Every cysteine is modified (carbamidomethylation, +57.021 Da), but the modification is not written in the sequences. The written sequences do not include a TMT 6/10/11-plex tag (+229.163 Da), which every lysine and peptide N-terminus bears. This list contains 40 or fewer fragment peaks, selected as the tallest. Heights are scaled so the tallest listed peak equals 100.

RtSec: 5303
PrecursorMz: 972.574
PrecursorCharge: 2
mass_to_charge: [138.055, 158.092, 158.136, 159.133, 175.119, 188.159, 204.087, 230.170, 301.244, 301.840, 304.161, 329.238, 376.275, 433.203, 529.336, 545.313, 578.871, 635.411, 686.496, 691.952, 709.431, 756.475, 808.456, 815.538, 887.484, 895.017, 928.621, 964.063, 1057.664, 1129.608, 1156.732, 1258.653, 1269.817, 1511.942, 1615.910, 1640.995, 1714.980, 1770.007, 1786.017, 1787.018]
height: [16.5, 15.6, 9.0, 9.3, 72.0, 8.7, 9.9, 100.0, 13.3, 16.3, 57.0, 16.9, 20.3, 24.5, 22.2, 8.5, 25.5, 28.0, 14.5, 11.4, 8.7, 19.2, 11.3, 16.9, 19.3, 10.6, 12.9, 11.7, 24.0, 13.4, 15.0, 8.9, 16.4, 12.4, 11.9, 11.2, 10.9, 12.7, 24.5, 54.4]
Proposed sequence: VKELEVLLEEER, probability 99%
Share of listed intensity explained: 71% | Cleavages seen: 11 of 11 | Neutral mass: 1943.133 Da | Residues whose order the peaks leave open: none
What each peak is: 175.119 (y1), 304.161 (y2), 433.203 (y3), 887.484 (y7), 1129.608 (y9), 1258.653 (y10), 1615.910 (y11), 808.456 (y11²⁺), 329.238 (b1), 686.496 (b2), 815.538 (b3), 928.621 (b4), 1057.664 (b5), 1156.732 (b6), 578.871 (b6²⁺), 1269.817 (b7), 635.411 (b7²⁺), 691.952 (b8²⁺), 1511.942 (b9), 756.475 (b9²⁺), 1640.995 (b10), 158.092 (y1-NH3), 301.244 (a1), 964.063 (precursor-NH3²⁺), 230.170 (tag ion)

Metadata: organism=Haliotis discus hannai. The study asks why abalone movement behaviour differs between day and night. Cerebral ganglia of Haliotis discus hannai were collected at midnight (group D) and noon (group L) and compared by TMT quantitative proteomics; the labelled peptide mix was fractionated into 10 fractions, each run once. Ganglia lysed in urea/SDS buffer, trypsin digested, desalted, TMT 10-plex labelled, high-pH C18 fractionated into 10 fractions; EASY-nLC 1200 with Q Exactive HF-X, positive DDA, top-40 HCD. The sample: run type: fraction series; material: cerebral ganglion; time of day: 00:00 (group D) and 12:00 (group L) mixed in TMT set. Proteins were cut into peptides with trypsin. These are HCD spectra.